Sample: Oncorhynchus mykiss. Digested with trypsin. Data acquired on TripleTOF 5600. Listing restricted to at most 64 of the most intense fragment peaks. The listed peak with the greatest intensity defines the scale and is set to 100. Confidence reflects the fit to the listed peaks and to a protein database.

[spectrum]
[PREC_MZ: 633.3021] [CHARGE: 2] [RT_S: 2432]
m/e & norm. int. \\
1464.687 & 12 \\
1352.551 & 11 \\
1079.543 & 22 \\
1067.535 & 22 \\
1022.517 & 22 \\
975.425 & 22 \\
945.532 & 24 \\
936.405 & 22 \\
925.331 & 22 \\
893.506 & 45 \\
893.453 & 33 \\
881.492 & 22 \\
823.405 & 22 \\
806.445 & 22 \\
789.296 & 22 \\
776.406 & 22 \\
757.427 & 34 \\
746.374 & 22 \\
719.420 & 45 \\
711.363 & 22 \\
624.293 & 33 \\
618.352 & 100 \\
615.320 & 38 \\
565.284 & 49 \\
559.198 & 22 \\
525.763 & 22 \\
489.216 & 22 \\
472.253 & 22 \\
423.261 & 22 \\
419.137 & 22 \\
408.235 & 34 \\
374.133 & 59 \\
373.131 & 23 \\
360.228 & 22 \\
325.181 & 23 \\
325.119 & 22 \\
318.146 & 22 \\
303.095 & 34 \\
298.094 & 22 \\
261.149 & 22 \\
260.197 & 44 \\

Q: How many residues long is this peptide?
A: Peptide length = 12 residues.

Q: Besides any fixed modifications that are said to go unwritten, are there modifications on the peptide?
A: Nope.

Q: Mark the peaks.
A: 618.35 is y5; 719.42 is y6 +T; 806.45 is y7 +S; 1022.52 is y9 +ES; 1079.54 is y10 +G; 373.13 is b4; 624.29 is prec-H2O++

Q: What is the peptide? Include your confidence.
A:
  GEGESSTPLNFK, probability 99%